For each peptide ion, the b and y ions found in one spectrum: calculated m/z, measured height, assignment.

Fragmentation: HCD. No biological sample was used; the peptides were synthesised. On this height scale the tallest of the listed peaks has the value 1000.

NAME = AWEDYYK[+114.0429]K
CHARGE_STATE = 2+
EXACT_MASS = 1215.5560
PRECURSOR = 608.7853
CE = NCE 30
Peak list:
147.113|110 y1
258.124|680 b2
387.166|50 b3
389.251|260 y2
502.193|40 b4
552.314|240 y3
573.267|70 y7++
715.377|260 y4
830.404|480 y5
959.447|1000 y6
1145.526|30 y7

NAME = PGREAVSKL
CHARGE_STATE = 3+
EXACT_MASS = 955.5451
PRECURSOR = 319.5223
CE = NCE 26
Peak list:
132.102|580 y1
155.081|20 b2
156.095|40 b3++
220.616|110 b4++
256.135|280 b5++
260.197|150 y2
305.669|210 b6++
311.183|70 b3
347.229|210 y3
349.185|250 b7++
401.743|30 y7++
413.233|230 b8++
430.253|1000 y8++
440.225|80 b4
446.297|60 y4
511.262|430 b5
517.334|20 y5
610.331|550 b6
697.363|290 b7

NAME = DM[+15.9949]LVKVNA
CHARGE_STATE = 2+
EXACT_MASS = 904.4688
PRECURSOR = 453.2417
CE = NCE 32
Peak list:
204.098|210 y2
263.070|1000 b2
303.166|100 y3
376.154|320 b3
431.261|460 y4
475.222|150 b4
530.330|490 y5
643.414|420 y6
702.385|80 b6

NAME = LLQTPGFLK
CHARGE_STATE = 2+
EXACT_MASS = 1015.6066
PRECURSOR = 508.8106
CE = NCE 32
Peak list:
147.113|80 y1
227.175|370 b2
260.197|100 y2
281.173|180 y5++
355.234|80 b3
395.727|20 y7++
407.265|60 y3
452.269|30 y8++
456.282|20 b4
464.287|80 y4
561.340|1000 y5
662.387|600 y6
757.424|10 b7
790.446|660 y7
903.530|170 y8

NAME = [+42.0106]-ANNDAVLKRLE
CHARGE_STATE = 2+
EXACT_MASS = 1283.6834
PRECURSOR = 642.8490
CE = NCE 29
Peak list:
148.060|110 y1
228.098|240 b2
261.145|140 y2
342.141|80 b3
414.769|540 y7++
417.246|630 y3
457.168|670 b4
472.282|240 y8++
512.780|360 b9++
528.205|660 b5
529.304|430 y9++
545.341|530 y4
569.322|290 b10++
586.325|680 y10++
627.273|270 b6
658.425|1000 y5
757.493|760 y6
828.530|810 y7
943.557|500 y8
1057.600|230 y9